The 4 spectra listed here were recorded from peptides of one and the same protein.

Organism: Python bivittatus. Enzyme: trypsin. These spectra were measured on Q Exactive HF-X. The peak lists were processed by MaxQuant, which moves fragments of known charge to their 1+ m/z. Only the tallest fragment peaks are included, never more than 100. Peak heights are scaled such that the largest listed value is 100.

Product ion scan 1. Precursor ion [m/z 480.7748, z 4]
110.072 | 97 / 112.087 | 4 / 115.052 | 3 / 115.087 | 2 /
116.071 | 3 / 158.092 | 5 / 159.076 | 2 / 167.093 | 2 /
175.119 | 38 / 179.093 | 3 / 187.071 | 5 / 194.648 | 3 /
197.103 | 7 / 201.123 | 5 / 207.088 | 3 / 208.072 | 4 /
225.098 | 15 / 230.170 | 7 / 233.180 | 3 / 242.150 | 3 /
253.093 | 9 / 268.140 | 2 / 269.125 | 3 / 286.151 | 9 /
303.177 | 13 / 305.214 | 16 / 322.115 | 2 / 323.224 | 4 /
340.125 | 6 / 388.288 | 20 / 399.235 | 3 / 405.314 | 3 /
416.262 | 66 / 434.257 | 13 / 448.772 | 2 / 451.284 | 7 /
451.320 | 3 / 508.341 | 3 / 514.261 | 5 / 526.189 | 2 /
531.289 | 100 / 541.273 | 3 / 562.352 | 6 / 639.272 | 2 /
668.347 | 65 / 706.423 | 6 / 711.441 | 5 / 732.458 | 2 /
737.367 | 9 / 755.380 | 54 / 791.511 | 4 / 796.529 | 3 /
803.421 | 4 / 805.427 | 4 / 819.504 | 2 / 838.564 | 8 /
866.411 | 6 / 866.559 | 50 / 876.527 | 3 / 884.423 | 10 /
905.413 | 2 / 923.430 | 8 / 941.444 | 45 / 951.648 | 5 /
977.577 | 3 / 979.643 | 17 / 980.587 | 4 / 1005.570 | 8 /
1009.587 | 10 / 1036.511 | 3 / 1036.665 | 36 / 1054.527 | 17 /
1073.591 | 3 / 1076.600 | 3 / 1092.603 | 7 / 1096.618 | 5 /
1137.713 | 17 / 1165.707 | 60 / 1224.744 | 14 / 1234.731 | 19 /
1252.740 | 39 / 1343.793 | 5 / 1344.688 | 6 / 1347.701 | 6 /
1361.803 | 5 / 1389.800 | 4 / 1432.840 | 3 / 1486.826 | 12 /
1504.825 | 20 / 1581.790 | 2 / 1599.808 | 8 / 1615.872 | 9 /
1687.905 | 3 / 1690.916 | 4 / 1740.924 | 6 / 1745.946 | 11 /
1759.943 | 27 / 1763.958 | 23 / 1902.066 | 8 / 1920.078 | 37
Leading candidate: [+304.2071]-EK[+304.2071]LGESHDLQR (99%)
Assigned peaks:
y(1) 175.12
y(2) 303.18
y(3) 416.26
y(4) 531.29
y(5) 668.35
y(6) 755.38
y(7) 884.42
y(8) 941.44
y(9) 1054.53
y(10) 1486.83
b(1) 434.26
b(2) 866.56
b(3) 979.64
b(4) 1036.67
b(5) 1165.71
b(6) 1252.74
b(7) 1389.80
b(8) 1504.83
y(1)-NH3 158.09
y(2)-NH3 286.15
y(3)-NH3 399.24
y(4)-NH3 514.26
y(6)-H2O 737.37
y(7)-H2O 866.41
y(8)-H2O 923.43
y(9)-H2O 1036.51
b(6)-H2O 1234.73
a(2) 838.56
a(3) 951.65
a(5) 1137.71
a(6) 1224.74
a(7) 1361.80
precursor 1920.08
internal GE-CO 159.08
internal GE 187.07
internal SH-CO 197.10
internal SH-H2O 207.09
internal SH 225.10
internal LQ 242.15
internal HD 253.09
internal SHD-H2O 322.12
internal SHD 340.13
internal K[+304.2071]LGE 732.46
imm. H 110.07
imm. R-NH3 112.09
cleaved tag 305.21

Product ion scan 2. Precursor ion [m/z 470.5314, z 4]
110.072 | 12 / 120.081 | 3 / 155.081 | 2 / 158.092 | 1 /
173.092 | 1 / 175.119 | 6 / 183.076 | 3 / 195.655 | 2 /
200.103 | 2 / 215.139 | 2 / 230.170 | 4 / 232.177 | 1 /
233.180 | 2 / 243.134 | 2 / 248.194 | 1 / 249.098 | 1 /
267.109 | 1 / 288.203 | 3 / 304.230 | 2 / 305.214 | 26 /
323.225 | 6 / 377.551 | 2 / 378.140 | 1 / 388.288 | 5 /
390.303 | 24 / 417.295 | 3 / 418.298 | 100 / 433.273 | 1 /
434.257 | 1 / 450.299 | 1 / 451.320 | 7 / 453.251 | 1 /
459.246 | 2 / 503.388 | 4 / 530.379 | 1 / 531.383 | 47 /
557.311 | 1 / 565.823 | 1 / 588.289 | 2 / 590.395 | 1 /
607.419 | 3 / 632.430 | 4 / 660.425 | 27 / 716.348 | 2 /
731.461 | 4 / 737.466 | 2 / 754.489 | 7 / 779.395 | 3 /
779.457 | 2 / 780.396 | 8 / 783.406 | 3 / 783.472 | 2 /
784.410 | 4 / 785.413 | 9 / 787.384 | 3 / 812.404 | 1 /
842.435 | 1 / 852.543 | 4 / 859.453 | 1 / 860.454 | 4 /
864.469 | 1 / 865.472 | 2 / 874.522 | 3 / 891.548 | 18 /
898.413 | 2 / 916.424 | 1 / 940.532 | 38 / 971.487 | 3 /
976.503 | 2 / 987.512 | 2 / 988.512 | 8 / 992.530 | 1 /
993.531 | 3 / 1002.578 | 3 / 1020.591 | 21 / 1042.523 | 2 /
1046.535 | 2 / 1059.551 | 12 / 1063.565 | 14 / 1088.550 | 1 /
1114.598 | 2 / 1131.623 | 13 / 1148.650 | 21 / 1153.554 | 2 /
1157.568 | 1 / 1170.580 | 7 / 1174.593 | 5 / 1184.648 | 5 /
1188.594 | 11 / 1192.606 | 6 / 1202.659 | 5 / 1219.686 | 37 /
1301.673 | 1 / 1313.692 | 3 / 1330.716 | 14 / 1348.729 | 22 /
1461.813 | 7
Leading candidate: [+304.2071]-LLEAQEHFRK[+304.2071] (99%)
Assigned peaks:
y(1) 451.32
y(2) 607.42
y(3) 754.49
y(4) 891.55
y(5) 1020.59
y(6) 1148.65
y(7) 1219.69
y(8) 1348.73
y(9) 1461.81
b(1) 418.30
b(2) 531.38
b(3) 660.43
b(4) 731.46
y(2)-NH3 590.40
y(3)-NH3 737.47
y(4)-NH3 874.52
y(5)-H2O 1002.58
y(6)-NH3 1131.62
y(6)-H2O++ 565.82
y(7)-NH3 1202.66
y(8)-H2O 1330.72
a(1) 390.30
a(2) 503.39
a(3) 632.43
internal AQ 200.10
internal LE-CO 215.14
internal LE 243.13
internal EH-H2O 249.10
internal EH 267.11
imm. H 110.07
imm. F 120.08
cleaved tag 305.21

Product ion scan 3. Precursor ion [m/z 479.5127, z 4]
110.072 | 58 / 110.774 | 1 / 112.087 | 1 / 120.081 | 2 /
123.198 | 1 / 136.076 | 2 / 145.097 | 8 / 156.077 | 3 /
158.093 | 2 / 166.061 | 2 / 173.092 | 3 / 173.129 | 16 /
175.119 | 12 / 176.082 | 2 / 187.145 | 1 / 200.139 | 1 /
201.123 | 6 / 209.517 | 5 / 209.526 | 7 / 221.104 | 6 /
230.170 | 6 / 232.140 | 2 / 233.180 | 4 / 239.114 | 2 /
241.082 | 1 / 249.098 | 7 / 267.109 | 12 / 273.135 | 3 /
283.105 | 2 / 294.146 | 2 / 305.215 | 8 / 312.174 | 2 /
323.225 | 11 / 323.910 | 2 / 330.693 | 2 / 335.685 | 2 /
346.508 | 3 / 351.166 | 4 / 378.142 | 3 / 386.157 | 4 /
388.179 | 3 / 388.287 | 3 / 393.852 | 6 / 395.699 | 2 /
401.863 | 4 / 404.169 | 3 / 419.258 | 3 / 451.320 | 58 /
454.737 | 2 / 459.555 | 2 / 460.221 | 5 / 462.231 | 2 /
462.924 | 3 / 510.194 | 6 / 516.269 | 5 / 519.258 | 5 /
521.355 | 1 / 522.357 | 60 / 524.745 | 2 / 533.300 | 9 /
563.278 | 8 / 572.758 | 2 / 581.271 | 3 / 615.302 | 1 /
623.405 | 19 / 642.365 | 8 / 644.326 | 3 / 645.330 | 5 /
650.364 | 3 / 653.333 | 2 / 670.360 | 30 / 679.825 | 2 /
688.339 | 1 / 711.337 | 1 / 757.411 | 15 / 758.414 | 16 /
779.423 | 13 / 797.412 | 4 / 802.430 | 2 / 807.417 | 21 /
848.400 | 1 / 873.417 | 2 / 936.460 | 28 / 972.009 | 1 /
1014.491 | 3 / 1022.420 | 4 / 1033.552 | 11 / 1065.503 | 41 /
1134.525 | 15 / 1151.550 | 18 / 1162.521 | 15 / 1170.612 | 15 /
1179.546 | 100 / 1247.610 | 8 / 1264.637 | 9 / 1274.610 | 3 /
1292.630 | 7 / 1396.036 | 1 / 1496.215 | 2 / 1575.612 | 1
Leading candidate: [+304.2071]-NNHHEENITAK[+304.2071] (99%)
Assigned peaks:
y(1) 451.32
y(2) 522.36
y(3) 623.41
y(8)++++ 312.17
b(1) 419.26
b(2) 533.30
b(3) 670.36
b(3)++ 335.69
b(4) 807.42
b(5) 936.46
b(6) 1065.50
b(7) 1179.55
b(7)+++ 393.85
b(8) 1292.63
b(2)-NH3 516.27
b(3)-NH3 653.33
b(4)-NH3++ 395.70
b(5)-NH3++ 460.22
b(6)-NH3++ 524.75
b(7)-NH3 1162.52
b(7)-H2O++ 581.27
b(8)-H2O 1274.61
b(9)-H2O++ 688.34
a(3) 642.37
a(4) 779.42
a(7) 1151.55
a(8) 1264.64
internal TA-CO 145.10
internal TA 173.09
internal HE-CO 239.11
internal HE-H2O 249.10
internal HE 267.11
internal HHE-H2O 386.16
internal HHE 404.17
internal HEEN 510.19
imm. H 110.07
cleaved tag 305.22

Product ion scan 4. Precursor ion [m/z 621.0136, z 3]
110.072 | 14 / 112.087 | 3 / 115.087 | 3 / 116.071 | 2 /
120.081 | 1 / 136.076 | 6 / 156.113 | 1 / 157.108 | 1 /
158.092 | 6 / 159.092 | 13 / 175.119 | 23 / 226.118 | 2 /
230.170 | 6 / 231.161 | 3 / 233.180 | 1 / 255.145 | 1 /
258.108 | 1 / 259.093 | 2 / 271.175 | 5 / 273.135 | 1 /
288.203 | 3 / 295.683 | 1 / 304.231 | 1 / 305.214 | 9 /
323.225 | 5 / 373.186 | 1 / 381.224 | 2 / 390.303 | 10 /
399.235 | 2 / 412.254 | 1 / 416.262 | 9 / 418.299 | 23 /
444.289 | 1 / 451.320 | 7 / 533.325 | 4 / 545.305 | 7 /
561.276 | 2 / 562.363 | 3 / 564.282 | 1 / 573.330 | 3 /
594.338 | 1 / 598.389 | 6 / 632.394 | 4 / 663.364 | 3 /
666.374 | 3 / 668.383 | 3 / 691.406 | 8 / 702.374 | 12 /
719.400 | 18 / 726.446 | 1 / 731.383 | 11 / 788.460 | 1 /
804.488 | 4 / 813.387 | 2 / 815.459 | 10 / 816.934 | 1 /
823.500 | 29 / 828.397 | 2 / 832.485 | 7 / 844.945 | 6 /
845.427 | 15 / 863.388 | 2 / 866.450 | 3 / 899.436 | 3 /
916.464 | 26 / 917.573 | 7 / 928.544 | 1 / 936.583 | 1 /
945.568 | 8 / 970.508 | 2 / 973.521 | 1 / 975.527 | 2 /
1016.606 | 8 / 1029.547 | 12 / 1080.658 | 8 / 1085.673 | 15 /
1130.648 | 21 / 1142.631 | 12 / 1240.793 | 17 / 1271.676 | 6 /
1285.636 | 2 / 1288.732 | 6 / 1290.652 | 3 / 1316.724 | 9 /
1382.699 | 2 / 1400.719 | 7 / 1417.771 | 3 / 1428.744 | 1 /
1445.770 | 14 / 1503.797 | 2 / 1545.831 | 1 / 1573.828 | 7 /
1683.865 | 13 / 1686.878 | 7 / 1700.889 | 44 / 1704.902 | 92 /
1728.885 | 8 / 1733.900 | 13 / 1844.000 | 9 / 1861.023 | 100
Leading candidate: [+304.2071]-REELIANWEQIR (99%)
Assigned peaks:
y(1) 175.12
y(2) 288.20
y(3) 416.26
y(4) 545.31
y(5) 731.38
y(6) 845.43
y(7) 916.46
y(8) 1029.55
y(9) 1142.63
y(10) 1271.68
y(11) 1400.72
b(1)++ 231.16
b(2)++ 295.68
b(3) 719.40
b(4) 832.49
b(5) 945.57
b(6) 1016.61
b(7) 1130.65
b(8) 1316.72
b(9) 1445.77
b(10) 1573.83
y(1)-H2O 157.11
y(1)-NH3 158.09
y(2)-NH3 271.18
y(3)-NH3 399.24
y(6)-NH3 828.40
y(7)-NH3 899.44
y(11)-H2O 1382.70
b(2)-NH3 573.33
b(3)-NH3 702.37
b(4)-NH3 815.46
b(5)-NH3 928.54
b(9)-NH3 1428.74
a(2) 562.36
a(3) 691.41
a(4) 804.49
a(5) 917.57
a(8) 1288.73
a(9) 1417.77
a(10) 1545.83
precursor 1861.02
internal LIAN 412.25
imm. R-NH3 112.09
imm. W 159.09
cleaved tag 305.21

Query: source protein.
Spectrin alpha chain, non-erythrocytic 1 (SPTAN1, A0A9F2WB58).